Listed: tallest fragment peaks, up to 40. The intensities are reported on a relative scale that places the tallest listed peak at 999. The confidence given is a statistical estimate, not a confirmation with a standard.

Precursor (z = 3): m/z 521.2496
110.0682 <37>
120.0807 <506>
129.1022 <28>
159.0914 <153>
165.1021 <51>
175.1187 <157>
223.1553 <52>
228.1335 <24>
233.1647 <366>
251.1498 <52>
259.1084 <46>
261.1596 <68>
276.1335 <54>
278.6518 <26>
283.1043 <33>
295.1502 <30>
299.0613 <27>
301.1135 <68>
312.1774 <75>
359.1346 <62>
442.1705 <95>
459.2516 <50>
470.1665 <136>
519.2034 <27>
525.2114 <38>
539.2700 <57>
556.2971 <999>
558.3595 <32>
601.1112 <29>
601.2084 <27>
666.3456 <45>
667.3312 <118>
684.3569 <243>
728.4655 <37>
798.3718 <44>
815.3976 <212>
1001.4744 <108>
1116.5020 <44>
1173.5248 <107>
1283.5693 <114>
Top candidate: LFQGDWMQPFHR
Conf.: 0.99
Calculated monoisotopic mass: 1560.7296 Da
Precursor mass error: -1.7 ppm
Backbone bonds with an ion: 9 of 11
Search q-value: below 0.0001
Organism: Sordaria macrospora
Fragment assignments:
110.0682 <37> (unknown)
120.0807 <506> (imm F)
129.1022 <28> (unknown)
159.0914 <153> (imm W)
165.1021 <51> (unknown)
175.1187 <157> (y_1)
223.1553 <52> (unknown)
228.1335 <24> (unknown)
233.1647 <366> (a_2)
251.1498 <52> (unknown)
259.1084 <46> (unknown)
261.1596 <68> (b_2)
276.1335 <54> (internal-FQ)
278.6518 <26> (y_4 2+)
283.1043 <33> (unknown)
295.1502 <30> (y_2-NH3)
299.0613 <27> (unknown)
301.1135 <68> (internal-QGD)
312.1774 <75> (y_2)
359.1346 <62> (internal-GDW)
442.1705 <95> (unknown)
459.2516 <50> (unknown)
470.1665 <136> (unknown)
519.2034 <27> (unknown)
525.2114 <38> (unknown)
539.2700 <57> (y_4-NH3)
556.2971 <999> (y_4)
558.3595 <32> (unknown)
601.1112 <29> (unknown)
601.2084 <27> (unknown)
666.3456 <45> (unknown)
667.3312 <118> (y_5-NH3)
684.3569 <243> (y_5)
728.4655 <37> (unknown)
798.3718 <44> (y_6-NH3)
815.3976 <212> (y_6)
1001.4744 <108> (y_7)
1116.5020 <44> (y_8)
1173.5248 <107> (y_9)
1283.5693 <114> (y_10-H2O)

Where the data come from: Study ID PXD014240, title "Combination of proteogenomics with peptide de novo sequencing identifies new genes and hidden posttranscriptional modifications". Sample source (organism): Sordaria macrospora. Sample details: strain: R19027 (wild type); genotype: wild type; genome: PRJNA391581; material: mycelium; time: 7 days; medium: BMM liquid medium; method: trypsin digestion, pH 8. The digesting enzyme was trypsin.